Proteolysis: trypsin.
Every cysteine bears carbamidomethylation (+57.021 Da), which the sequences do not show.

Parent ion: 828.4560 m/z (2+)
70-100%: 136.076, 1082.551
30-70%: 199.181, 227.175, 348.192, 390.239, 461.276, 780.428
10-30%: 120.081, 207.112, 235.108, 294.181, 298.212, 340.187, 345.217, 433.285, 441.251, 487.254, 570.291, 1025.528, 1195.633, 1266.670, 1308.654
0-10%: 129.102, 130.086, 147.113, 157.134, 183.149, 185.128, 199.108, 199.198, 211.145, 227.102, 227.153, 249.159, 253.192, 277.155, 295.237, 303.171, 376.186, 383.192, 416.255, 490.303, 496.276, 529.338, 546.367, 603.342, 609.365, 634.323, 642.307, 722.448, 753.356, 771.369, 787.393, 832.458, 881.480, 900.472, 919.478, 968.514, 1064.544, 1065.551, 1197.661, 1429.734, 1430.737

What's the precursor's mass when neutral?
From (m/z − 1.00728) × 2 we get 1654.897 Da.

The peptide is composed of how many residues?
15 residues.

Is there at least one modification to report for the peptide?
No modifications to list.

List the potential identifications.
{"LLYAIGGSTPLEFFK": "99%"}

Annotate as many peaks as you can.
imm(F) at 120.081, y1-H2O at 129.102, y1-NH3 at 130.086, imm(Y) at 136.076, y1 at 147.113, int(AI-CO) at 157.134, int(PL-CO) at 183.149, int(AI) at 185.128, int(TP) at 199.108, a2 at 199.181, int(YA-CO) at 207.112, int(PL) at 211.145, b2 at 227.175, int(YA) at 235.108, y2-NH3 at 277.155, y2 at 294.181, int(PLE) at 340.187, int(LYA) at 348.192, b3 at 390.239, y3 at 441.251, b4 at 461.276, int(PLEF) at 487.254, y4 at 570.291, int(PLEFF) at 634.323, y6 at 780.428, y7 at 881.480, y8 at 968.514, y9 at 1025.528, y10-H2O at 1064.544, y10-H2O isotope at 1065.551, y10 at 1082.551, y11 at 1195.633, b12-H2O at 1197.661, y12 at 1266.670, y13 at 1429.734

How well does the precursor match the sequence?
m/z calculated: 828.4558. Resulting error: +0.2 ppm.